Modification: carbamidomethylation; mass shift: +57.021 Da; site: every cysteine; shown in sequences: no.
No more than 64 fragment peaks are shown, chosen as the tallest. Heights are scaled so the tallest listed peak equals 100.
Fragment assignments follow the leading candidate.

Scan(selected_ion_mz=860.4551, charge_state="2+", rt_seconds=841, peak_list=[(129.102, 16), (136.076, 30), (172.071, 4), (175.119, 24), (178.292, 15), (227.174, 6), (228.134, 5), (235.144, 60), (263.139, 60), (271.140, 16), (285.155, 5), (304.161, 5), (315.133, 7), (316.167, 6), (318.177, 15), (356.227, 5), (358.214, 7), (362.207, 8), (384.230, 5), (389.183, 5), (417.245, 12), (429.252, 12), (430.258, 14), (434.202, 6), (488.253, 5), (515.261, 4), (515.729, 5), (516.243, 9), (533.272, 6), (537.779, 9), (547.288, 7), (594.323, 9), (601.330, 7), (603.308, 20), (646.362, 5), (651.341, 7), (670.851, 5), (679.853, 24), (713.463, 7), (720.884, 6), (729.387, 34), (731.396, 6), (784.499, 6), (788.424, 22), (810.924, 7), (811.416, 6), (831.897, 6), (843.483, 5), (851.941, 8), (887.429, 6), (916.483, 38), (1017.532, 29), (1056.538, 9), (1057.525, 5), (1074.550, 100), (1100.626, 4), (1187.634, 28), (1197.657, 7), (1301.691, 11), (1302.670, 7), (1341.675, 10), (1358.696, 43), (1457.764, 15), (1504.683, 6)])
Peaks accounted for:
* 175.119 = y1
* 304.161 = y2
* 417.245 = y3
* 603.308 = y5
* 731.396 = y6
* 788.424 = y7
* 916.483 = y9
* 1017.532 = y10
* 1074.550 = y11
* 537.779 = y11²⁺
* 1187.634 = y12
* 594.323 = y12²⁺
* 1301.691 = y13
* 651.341 = y13²⁺
* 1358.696 = y14
* 679.853 = y14²⁺
* 1457.764 = y15
* 729.387 = y15²⁺
* 810.924 = y16²⁺
* 263.139 = b2
* 362.207 = b3
* 533.272 = b5
* 646.362 = b6
* 1056.538 = y11-H2O
* 1057.525 = y11-NH3
* 1341.675 = y14-NH3
* 670.851 = y14-H2O²⁺
* 515.261 = b5-H2O
* 516.243 = b5-NH3
* 235.144 = a2
* 851.941 = p-NH3²⁺
* 172.071 = int GN
* 228.134 = int NL
* 271.140 = int VGN
* 285.155 = int GNL
* 434.202 = int YVGN
* 136.076 = immonium Y
Proposed peptide: VYVGNLGTGAGKGELER
Estimated confidence: very strong, 99%
Mods: none
Monoisotopic mass: 1718.8951 Da
Precursor mass error: +0.3 ppm
Share of listed intensity explained: 78%
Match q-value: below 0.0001
Source protein: Serine/arginine-rich splicing factor 7 (Srsf7, Q8BL97)
Residues: 42-58
Protein's organism: Mus musculus

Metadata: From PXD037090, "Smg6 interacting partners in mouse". Species sampled: Mus musculus. Sample details: material: chromatoid body from testis; genotype: Smg6 germ-cell conditional knockout (Ngn3-Cre); extract: DDX4 immunoprecipitation (chromatoid body isolation). The digestion used trypsin. Note that the data were acquired on LTQ Orbitrap Elite with HCD fragmentation.